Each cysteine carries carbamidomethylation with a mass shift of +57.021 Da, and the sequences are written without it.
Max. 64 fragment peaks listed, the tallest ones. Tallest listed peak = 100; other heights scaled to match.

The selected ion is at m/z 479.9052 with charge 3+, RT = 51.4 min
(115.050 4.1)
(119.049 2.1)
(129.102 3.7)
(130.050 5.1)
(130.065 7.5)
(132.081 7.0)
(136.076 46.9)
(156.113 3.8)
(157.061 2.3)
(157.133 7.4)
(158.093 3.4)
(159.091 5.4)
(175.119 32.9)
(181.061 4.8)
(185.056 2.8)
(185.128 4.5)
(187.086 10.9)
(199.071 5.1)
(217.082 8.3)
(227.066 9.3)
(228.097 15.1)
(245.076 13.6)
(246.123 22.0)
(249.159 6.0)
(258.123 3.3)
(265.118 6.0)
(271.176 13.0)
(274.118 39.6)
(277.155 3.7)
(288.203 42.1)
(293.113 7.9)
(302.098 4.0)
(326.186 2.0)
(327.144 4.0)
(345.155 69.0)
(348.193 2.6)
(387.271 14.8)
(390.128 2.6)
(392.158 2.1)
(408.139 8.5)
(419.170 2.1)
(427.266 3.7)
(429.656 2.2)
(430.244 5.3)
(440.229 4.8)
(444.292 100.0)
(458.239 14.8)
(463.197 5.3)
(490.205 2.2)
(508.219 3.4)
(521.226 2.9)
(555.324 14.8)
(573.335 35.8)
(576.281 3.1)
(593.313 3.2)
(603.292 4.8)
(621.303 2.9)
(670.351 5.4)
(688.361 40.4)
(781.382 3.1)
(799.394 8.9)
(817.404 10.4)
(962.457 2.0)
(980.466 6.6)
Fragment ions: {"y1 +R": 175.119, "y2 +I": 288.203, "y3 +V": 387.271, "y4 +G": 444.292, "y5 +E": 573.335, "y6 +D": 688.361, "y7 +E": 817.404, "y8 +Y": 980.466, "b2 +SW": 274.118, "b3 +A": 345.155, "b4 +L": 458.239, "b5 +Y": 621.303, "y1-NH3": 158.093, "y2-NH3": 271.176, "y4-NH3": 427.266, "y5-H2O": 555.324, "y6-H2O": 670.351, "y7-H2O": 799.394, "y8-H2O": 962.457, "b3-H2O": 327.144, "b4-H2O": 440.229, "b5-H2O": 603.292, "a2": 246.123, "a4": 430.244, "internal-AL-CO": 157.133, "internal-AL": 185.128, "internal-ED-CO": 217.082, "internal-ED-H2O": 227.066, "internal-ED": 245.076, "internal-LY-CO": 249.159, "internal-WA": 258.123, "internal-YE-CO": 265.118, "internal-LY": 277.155, "internal-YE": 293.113, "internal-DEG": 302.098, "internal-ALY": 348.193, "internal-YED-H2O": 390.128, "internal-YED": 408.139, "internal-LYED": 521.226, "imm. Y": 136.076, "imm. W": 159.091}
Best hit: SWALYEDEGVIR
Match confidence: 99%
Chemical formula: C65H96N16O21
Monoisotopic mass: 1436.6936 Da
Matched intensity: 86%
Cleavages seen: 10 of 11
Protein match: NCK-interacting protein with SH3 domain (NCKIPSD, Q9NZQ3)
Order taken from the database: S1-W2

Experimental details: This one is from Homo sapiens. The peptides result from digestion with trypsin. Peptide fragmentation: HCD.